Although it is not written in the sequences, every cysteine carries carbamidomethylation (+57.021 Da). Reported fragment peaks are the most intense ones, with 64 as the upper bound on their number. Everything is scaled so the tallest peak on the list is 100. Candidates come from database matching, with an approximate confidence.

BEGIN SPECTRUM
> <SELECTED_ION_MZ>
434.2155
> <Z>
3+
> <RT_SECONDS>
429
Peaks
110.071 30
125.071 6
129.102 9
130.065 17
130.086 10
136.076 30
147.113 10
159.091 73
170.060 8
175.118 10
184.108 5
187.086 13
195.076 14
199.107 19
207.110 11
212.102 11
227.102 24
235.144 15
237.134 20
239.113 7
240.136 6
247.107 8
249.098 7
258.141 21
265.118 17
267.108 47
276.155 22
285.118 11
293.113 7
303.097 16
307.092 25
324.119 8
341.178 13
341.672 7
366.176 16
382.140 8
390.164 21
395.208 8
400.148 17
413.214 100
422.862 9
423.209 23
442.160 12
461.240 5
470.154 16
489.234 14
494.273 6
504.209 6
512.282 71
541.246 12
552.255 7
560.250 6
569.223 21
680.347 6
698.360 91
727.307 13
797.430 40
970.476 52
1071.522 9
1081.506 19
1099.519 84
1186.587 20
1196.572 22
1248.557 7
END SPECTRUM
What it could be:
  NPEYVWVHEK: 0.99
PTMs: none
Mass error: -0.1 ppm
Share of listed intensity explained: 62%
Observed mass: 1299.625 Da
Order taken from the database: E3-Y4
Explained peaks:
110.071	imm H
129.102	y1-H2O+
130.086	y1-NH3+
136.076	imm Y
147.113	y1+
159.091	imm W
184.108	a2+
195.076	b2-NH3+
199.107	internal-PE-CO
207.110	y3++
212.102	b2+
227.102	internal-PE
237.134	internal-VH
239.113	internal-HE-CO
249.098	internal-HE-H2O
258.141	y2-H2O+
265.118	internal-EY-CO
267.108	internal-HE
276.155	y2+
293.113	internal-EY
324.119	b3-NH3+
366.176	internal-VHE
390.164	internal-PEY
413.214	y3+
489.234	internal-PEYV
494.273	y4-H2O+
504.209	b4+
512.282	y4+
552.255	internal-WVHE
680.347	y5-H2O+
698.360	y5+
797.430	y6+
1071.522	y8-H2O+
1186.587	y9+

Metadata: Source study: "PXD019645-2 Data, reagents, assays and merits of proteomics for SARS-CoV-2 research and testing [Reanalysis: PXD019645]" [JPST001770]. Proteolysis: trypsin. Acquisition instrument: Orbitrap Fusion Lumos.